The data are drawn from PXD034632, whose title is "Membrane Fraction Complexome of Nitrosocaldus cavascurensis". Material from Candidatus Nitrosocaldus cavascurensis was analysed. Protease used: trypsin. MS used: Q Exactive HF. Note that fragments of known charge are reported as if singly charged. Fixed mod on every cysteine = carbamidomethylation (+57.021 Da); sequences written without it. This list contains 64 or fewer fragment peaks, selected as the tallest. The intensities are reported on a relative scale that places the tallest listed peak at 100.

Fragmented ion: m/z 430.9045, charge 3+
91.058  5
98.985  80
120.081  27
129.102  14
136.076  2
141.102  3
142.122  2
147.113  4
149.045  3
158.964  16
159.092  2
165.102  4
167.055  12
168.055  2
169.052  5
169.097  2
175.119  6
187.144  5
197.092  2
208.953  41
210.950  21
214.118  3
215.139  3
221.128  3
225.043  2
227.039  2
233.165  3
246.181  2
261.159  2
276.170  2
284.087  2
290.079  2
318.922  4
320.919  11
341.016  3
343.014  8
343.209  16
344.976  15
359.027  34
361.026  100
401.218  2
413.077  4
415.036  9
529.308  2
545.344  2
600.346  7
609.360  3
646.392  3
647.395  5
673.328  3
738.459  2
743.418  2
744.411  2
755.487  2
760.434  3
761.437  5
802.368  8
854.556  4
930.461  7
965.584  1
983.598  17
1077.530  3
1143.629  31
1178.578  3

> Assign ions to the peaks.
175.119 (y1+ +R); 755.487 (y6+); 854.556 (y7+ +V); 983.598 (y8+ +E); 1143.629 (y9+ +C); 738.459 (y6-NH3+); 965.584 (y8-H2O+); 120.081 (imm F)

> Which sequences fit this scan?
FCEVTLRPLR
Probability: 99%
Could also be: -

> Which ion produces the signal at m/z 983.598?
The identity of the m/z 983.598 peak is y8+: the last 8 residues (EVTLRPLR), charge 1+.